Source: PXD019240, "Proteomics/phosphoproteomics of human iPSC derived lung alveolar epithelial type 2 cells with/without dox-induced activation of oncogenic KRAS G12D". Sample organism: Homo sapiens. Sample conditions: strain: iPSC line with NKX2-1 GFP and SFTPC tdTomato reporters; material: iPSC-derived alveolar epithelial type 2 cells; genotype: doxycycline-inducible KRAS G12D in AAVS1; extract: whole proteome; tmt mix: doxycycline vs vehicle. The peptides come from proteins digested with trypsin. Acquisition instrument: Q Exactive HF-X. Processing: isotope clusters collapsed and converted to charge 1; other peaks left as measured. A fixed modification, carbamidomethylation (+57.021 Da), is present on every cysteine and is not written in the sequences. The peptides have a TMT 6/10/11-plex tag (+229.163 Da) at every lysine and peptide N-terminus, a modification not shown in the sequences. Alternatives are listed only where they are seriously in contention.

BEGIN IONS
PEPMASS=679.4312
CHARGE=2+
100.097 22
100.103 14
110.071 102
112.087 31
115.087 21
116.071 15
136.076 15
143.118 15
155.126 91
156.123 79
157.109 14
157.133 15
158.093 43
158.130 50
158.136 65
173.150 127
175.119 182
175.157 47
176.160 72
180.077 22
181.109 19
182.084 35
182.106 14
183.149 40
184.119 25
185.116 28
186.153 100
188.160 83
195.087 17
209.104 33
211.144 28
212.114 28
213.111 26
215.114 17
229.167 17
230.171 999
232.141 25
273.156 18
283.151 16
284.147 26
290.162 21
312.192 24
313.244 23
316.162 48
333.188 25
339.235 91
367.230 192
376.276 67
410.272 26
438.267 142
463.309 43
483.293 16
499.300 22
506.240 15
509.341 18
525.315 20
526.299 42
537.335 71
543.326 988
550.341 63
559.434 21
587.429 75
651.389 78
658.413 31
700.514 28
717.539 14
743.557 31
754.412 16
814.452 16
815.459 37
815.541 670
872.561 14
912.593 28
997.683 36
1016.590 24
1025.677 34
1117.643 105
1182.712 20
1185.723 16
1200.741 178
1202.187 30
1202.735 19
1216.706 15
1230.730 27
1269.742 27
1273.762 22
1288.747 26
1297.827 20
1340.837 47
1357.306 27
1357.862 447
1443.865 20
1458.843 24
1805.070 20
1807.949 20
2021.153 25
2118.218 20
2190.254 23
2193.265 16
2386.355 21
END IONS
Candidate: KLDPITGR, very strong
Theoretical neutral mass: 1356.8495 Da
Precursor mass error: -1.2 ppm
Intensity explained: 55%
Cleavages seen: 7 of 7
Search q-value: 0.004
Taxon: Homo sapiens
Observed mass: 1356.848 Da
Order not fixed by the main ion series: none
Ions assigned:
mz,ion
175.119,y1
232.141,y2
333.188,y3
543.326,y5
587.429,b1
700.514,b2
815.541,b3
912.593,b4
1025.677,b5
157.109,y1-H2O
158.093,y1-NH3
215.114,y2-NH3
316.162,y3-NH3
525.315,y5-H2O
526.299,y5-NH3
754.412,y7-NH3
559.434,a1
997.683,a5
1357.862,parent
312.192,int. PIT
112.087,Imm-R-NH3
230.171,intact tag